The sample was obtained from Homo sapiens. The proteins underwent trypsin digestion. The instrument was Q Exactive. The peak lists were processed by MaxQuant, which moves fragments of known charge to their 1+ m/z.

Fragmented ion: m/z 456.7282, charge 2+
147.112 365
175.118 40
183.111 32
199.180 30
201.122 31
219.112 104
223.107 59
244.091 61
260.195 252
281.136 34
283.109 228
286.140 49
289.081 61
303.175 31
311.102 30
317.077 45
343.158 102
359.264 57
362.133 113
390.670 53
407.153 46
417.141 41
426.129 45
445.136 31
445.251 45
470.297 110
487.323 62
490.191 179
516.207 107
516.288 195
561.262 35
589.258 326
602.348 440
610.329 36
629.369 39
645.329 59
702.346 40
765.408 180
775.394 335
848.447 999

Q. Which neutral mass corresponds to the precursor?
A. That works out to 911.442 Da: (m/z − 1.00728) × 2.

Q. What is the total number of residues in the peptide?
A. Its length is 7 residues.

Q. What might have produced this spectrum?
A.
1. M(+15.99)YDQVLK [0.99]

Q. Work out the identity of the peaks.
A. 147.112 = y1 | 260.195 = y2 | 283.109 = a2 | 311.102 = b2 | 343.158 = internal-DQV | 359.264 = y3 | 362.133 = b3-CH4SO | 407.153 = internal-YDQ | 426.129 = b3 | 470.297 = y4-NH3 | 487.323 = y4 | 490.191 = b4-CH4SO | 589.258 = b5-CH4SO | 602.348 = y5 | 702.346 = b6-CH4SO | 765.408 = y6

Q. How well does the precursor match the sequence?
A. -0.4 ppm, based on a calculated m/z of 456.7284.

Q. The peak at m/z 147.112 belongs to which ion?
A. The ion observed at m/z 147.112 is y1. It represents the last residue (K), charge 1+.

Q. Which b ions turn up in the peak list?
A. b2 and b3.

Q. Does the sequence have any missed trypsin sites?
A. There are none.